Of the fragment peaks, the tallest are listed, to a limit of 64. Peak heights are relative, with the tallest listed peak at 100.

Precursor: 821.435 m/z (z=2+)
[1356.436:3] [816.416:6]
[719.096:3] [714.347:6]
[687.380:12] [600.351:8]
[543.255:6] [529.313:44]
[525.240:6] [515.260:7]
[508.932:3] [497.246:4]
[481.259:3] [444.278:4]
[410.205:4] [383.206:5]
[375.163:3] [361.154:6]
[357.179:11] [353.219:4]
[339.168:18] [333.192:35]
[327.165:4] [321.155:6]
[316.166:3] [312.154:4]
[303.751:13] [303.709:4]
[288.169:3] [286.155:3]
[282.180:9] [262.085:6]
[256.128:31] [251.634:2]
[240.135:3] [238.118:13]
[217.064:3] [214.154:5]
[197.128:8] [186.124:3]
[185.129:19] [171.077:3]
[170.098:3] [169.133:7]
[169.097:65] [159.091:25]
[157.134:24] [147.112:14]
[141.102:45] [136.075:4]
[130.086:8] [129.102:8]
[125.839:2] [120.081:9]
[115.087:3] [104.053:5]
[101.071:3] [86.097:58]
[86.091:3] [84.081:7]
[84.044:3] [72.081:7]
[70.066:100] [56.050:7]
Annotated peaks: imm P (70.066); int(AP) (169.097); imm L/I (86.097); int(AP-CO) (141.102); y4 (529.313); y2 (333.192); int(PAS) (256.128); imm W (159.091); a2 (157.134); b2 (185.129); y1 (147.112); int(PAS-H2O) (238.118); y6 (687.380); int(PAST) (357.179); b3 (282.180); y1-NH3 (130.086); y1-H2O (129.102); y5 (600.351); int(PV) (197.128); int(PV-CO) (169.133); imm K-NH3 (84.081); imm V (72.081); y7 (816.416); int(PASTW) (543.255); int(PVW) (383.206); b4 (353.219); int(APAS) (327.165); int(APA) (240.135); int(STW) (375.163); y2-NH3 (316.166); imm E-H2O (84.044); int(WV) (286.155)
Possible peptides:
- IAPASTWVESAPVWK (near certain, 99%)
Bonds covered: 9 of 14; Measured neutral mass: 1640.855 Da; Order taken from the database: I1-A2, S5-V8, P12-V13

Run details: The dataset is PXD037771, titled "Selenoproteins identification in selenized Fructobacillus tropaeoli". Sampled organism(s): Fructobacillus tropaeoli. Experimental condition: strain: CRL 2034; material: cell-free extract; medium: MRSf; time: 24 h growth; extract: size-exclusion chromatography selenium peak fraction, trypsin digest. The digest was prepared with trypsin. Mass spectrometer: Q Exactive HF. Fragmentation method: HCD.